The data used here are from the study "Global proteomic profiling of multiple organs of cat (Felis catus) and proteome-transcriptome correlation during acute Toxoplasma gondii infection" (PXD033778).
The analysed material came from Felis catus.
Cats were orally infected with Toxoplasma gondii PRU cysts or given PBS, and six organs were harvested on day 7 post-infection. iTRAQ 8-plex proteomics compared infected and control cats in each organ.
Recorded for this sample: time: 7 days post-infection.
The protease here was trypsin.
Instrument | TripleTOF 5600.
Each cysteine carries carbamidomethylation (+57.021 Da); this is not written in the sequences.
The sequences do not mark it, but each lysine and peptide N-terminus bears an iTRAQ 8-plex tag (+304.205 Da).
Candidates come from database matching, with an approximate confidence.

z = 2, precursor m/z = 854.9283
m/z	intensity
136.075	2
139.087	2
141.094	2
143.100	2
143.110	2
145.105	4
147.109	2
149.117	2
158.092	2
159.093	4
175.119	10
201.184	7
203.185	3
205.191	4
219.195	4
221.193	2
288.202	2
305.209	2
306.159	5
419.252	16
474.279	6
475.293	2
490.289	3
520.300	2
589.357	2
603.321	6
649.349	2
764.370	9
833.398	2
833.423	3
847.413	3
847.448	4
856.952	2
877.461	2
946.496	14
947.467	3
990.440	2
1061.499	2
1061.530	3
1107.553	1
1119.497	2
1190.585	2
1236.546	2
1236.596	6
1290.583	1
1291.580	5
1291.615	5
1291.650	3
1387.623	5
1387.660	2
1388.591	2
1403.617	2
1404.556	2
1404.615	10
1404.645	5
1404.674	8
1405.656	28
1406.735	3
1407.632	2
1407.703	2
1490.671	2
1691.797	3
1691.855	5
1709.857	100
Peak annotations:
- y1, 175.119
- y10, 1290.583
- b1, 419.252
- b2, 490.289
- b3, 589.357
- b5, 847.448
- b9, 1387.660
- y1-NH3, 158.092
- immonium Y, 136.075
- intact tag, 305.209
Plausible peptides:
* NAVEEYVYDFR (90%)
Molecular formula: C71[13C]7H113N18[15N]O24; Share of listed intensity explained: 12%; Backbone bonds with an ion: 6 of 10; Measured neutral mass: 1707.842 Da